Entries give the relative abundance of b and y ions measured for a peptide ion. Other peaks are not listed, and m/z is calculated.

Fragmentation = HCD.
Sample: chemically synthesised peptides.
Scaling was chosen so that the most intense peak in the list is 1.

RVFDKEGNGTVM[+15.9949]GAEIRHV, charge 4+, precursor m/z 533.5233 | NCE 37
118.086	0.140 <y(1)>
255.145	0.160 <y(2)>
262.669	0.150 <y(4)(2+)>
362.709	0.210 <y(6)(2+)>
388.208	0.210 <b(6)(2+)>
391.219	0.180 <y(7)(2+)>
403.245	0.210 <b(3)>
411.246	0.180 <y(3)>
416.719	0.160 <b(7)(2+)>
464.737	0.170 <y(8)(2+)>
502.251	0.150 <b(9)(2+)>
518.272	0.960 <b(4)>
524.330	0.660 <y(4)>
552.775	0.220 <b(10)(2+)>
593.306	0.330 <y(11)(2+)>
602.309	0.390 <b(11)(2+)>
646.367	0.210 <b(5)>
653.373	1.000 <y(5)>
724.410	0.190 <y(6)>
775.410	0.110 <b(6)>
781.432	0.960 <y(7)>
832.431	0.100 <b(7)>
928.467	0.200 <y(8)>

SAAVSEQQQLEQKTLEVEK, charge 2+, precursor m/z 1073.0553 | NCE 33
147.113	0.160 <y(1)>
159.076	0.190 <b(2)>
230.114	1.000 <b(3)>
276.155	0.260 <y(2)>
329.182	0.310 <b(4)>
375.224	0.330 <y(3)>
416.214	0.100 <b(5)>
504.266	0.300 <y(4)>
545.257	0.100 <b(6)>
617.350	0.210 <y(5)>
673.315	0.110 <b(7)>
714.360	0.040 <b(13)(2+)>
718.398	0.330 <y(6)>
764.884	0.030 <b(14)(2+)>
800.931	0.110 <y(13)(2+)>
801.374	0.160 <b(8)>
846.493	0.280 <y(7)>
865.452	0.120 <y(14)(2+)>
908.968	0.400 <y(15)(2+)>
929.432	0.130 <b(9)>
958.502	0.220 <y(16)(2+)>
974.552	0.240 <y(8)>
994.021	0.270 <y(17)(2+)>
1042.516	0.100 <b(10)>
1103.594	0.350 <y(9)>
1171.559	0.070 <b(11)>
1216.678	0.320 <y(10)>
1344.737	0.180 <y(11)>
1472.796	0.180 <y(12)>
1600.854	0.080 <y(13)>
1816.929	0.030 <y(15)>

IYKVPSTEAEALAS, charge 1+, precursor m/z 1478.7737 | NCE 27
405.250	0.060 <b(3)>
504.318	0.350 <b(4)>
601.371	0.050 <b(5)>
688.403	0.060 <b(6)>
789.451	0.080 <b(7)>
918.493	0.170 <b(8)>
975.463	1.000 <y(10)>
989.530	0.240 <b(9)>
1074.531	0.170 <y(11)>
1118.573	0.300 <b(10)>
1189.610	0.630 <b(11)>
1202.626	0.160 <y(12)>
1302.694	0.800 <b(12)>
1365.690	0.050 <y(13)>
1373.731	0.740 <b(13)>

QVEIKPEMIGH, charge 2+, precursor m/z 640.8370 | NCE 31
156.077	1.000 <y(1)>
213.098	0.530 <y(2)>
228.134	0.160 <b(2)>
326.182	0.110 <y(3)>
357.177	0.210 <b(3)>
406.210	0.050 <y(7)(2+)>
457.223	0.060 <y(4)>
470.261	0.040 <b(4)>
527.273	0.050 <y(9)(2+)>
576.808	0.060 <y(10)(2+)>
683.318	0.510 <y(6)>
811.413	0.200 <y(7)>
924.497	0.110 <y(8)>
1053.540	0.200 <y(9)>
1125.597	0.050 <b(10)>

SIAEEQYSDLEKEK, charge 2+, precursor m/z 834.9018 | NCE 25
147.113	0.070 <y(1)>
201.123	0.330 <b(2)>
272.160	0.270 <b(3)>
276.155	0.080 <y(2)>
401.203	0.150 <b(4)>
404.250	0.150 <y(3)>
530.246	0.110 <b(5)>
533.293	0.120 <y(4)>
570.283	0.020 <y(9)(2+)>
634.804	0.130 <y(10)(2+)>
646.377	0.170 <y(5)>
658.304	0.070 <b(6)>
699.325	0.230 <y(11)(2+)>
734.844	1.000 <y(12)(2+)>
761.404	0.090 <y(6)>
791.386	0.080 <y(13)(2+)>
821.368	0.060 <b(7)>
848.436	0.340 <y(7)>
1011.499	0.460 <y(8)>
1023.427	0.030 <b(9)>
1139.558	0.300 <y(9)>
1265.553	0.030 <b(11)>
1268.600	0.400 <y(10)>
1397.643	0.200 <y(11)>
1468.680	0.330 <y(12)>
1522.691	0.040 <b(13)>

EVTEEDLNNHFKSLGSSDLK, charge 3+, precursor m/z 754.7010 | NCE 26
147.113	0.050 <y(1)>
229.118	0.230 <b(2)>
260.197	0.280 <y(2)>
330.166	0.040 <b(3)>
459.209	0.020 <b(4)>
467.764	0.010 <y(9)(2+)>
606.309	0.070 <y(6)>
719.393	0.010 <y(7)>
723.870	0.130 <y(13)(2+)>
780.412	0.150 <y(14)(2+)>
806.425	0.080 <y(8)>
837.926	0.350 <y(15)(2+)>
902.447	0.510 <y(16)(2+)>
934.520	0.030 <y(9)>
966.969	0.350 <y(17)(2+)>
1001.953	0.100 <b(18)(2+)>
1017.492	1.000 <y(18)(2+)>
1081.589	0.020 <y(10)>

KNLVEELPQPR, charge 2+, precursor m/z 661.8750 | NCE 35
175.119	0.209 <y(1)>
243.145	0.163 <b(2)>
272.172	0.163 <y(2)>
356.229	0.163 <b(3)>
455.298	0.070 <b(4)>
497.283	0.512 <y(4)>
584.340	0.023 <b(5)>
610.367	0.349 <y(5)>
739.410	0.326 <y(6)>
826.467	0.047 <b(7)>
868.452	1.000 <y(7)>
967.521	0.581 <y(8)>
1080.605	0.349 <y(9)>
1194.648	0.326 <y(10)>

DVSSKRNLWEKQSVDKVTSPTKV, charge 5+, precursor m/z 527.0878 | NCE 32
118.086	0.389 <y(1)>
215.103	0.667 <b(2)>
222.644	0.278 <y(4)(2+)>
246.181	0.556 <y(2)>
266.160	0.056 <y(5)(2+)>
302.135	0.111 <b(3)>
347.229	0.167 <y(3)>
430.266	0.056 <y(8)(2+)>
444.282	1.000 <y(4)>
472.940	0.056 <y(13)(3+)>
487.779	0.111 <y(9)(2+)>
491.260	0.111 <b(12)(3+)>
531.314	0.500 <y(5)>
537.314	0.111 <y(10)(2+)>
543.788	0.056 <b(9)(2+)>
580.830	0.444 <y(11)(2+)>
591.636	0.111 <b(15)(3+)>
608.309	0.167 <b(10)(2+)>
632.361	0.778 <y(6)>
634.334	0.556 <b(16)(3+)>
644.859	0.056 <y(12)(2+)>
667.357	0.111 <b(17)(3+)>
672.357	0.333 <b(11)(2+)>
673.363	0.167 <b(6)>
708.906	0.056 <y(13)(2+)>
731.430	0.167 <y(7)>
736.386	0.056 <b(12)(2+)>
773.428	0.167 <y(14)(2+)>
779.902	0.278 <b(13)(2+)>
829.436	0.056 <b(14)(2+)>
886.950	0.111 <b(15)(2+)>